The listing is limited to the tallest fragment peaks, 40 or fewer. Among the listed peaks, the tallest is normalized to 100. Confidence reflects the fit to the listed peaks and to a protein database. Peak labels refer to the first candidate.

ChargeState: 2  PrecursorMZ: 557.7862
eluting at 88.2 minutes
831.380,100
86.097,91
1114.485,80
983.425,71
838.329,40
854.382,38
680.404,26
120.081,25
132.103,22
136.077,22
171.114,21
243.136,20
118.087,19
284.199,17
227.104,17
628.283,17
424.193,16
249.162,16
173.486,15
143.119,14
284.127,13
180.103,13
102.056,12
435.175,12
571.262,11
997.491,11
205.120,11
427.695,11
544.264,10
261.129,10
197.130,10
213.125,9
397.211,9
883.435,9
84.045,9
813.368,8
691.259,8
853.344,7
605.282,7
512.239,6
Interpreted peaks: 84.05 (Imm-E-H2O) | 86.10 (Imm-L/I) | 102.06 (Imm-E) | 118.09 (y1) | 143.12 (a2) | 171.11 (b2) | 205.12 (y2) | 284.13 (PEG internal) | 284.20 (b3) | 397.21 (LPEG internal) | 435.18 (y4) | 512.24 (PEGID internal) | 605.28 (y6) | 680.40 (b7) | 813.37 (y8-H2O) | 831.38 (y8) | 997.49 (b10)
Top candidate: GLLPEGIDDSV
Reliability: very high
PTMs: none; Formula: C48H79N11O19; Monoisotopic mass: 1113.5554 Da; Backbone bonds with an ion: 6 of 10; Species: Homo sapiens; Measured neutral mass: 1113.558 Da; Order taken from the database: G1-L2, P4-E5, G6-I7

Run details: organism=Homo sapiens. Sample details: run type: fraction series; strain: SK-N-MC expressing HLA-A*02:01; material: cells; health: Ewing sarcoma; treatment: untreated; extract: HLA class I peptides (bb7.2 immunoprecipitation); fraction: 4. The analysis was done without digesting the sample with a protease. The measurements were made on Orbitrap Fusion.